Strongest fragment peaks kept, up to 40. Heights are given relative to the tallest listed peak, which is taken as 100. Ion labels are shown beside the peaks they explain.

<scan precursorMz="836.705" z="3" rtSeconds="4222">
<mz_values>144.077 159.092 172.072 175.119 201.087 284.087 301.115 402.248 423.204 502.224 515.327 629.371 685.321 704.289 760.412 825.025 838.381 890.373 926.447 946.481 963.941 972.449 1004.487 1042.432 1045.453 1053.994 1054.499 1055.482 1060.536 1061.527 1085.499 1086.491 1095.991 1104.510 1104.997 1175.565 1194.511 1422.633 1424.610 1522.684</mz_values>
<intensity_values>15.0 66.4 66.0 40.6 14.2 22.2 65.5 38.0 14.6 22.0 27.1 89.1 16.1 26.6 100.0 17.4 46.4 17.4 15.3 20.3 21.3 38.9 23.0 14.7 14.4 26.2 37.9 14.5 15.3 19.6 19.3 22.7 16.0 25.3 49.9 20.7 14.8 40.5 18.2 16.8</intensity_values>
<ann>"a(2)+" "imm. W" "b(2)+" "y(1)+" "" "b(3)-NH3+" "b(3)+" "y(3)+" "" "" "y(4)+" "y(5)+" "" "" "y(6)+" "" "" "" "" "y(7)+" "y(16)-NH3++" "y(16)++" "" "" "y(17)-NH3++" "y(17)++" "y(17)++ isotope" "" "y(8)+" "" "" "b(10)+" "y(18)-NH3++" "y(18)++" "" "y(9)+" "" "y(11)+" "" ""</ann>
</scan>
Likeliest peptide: NGETYN[Deamidated]GHLVSC[Carbamidomethyl]DNWMNINLR
Probability: 80%
Observed mass: 2507.093 Da

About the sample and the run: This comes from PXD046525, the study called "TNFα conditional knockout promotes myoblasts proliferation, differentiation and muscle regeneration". The sample derives from Mus musculus. The sample: material: primary myoblasts; genotype: floxed control (Tnf flox); time: 2 days differentiation; extract: cytoplasmic protein fraction. Digestion enzyme: trypsin. Fragmentation: HCD; instrument: Orbitrap Exploris 480.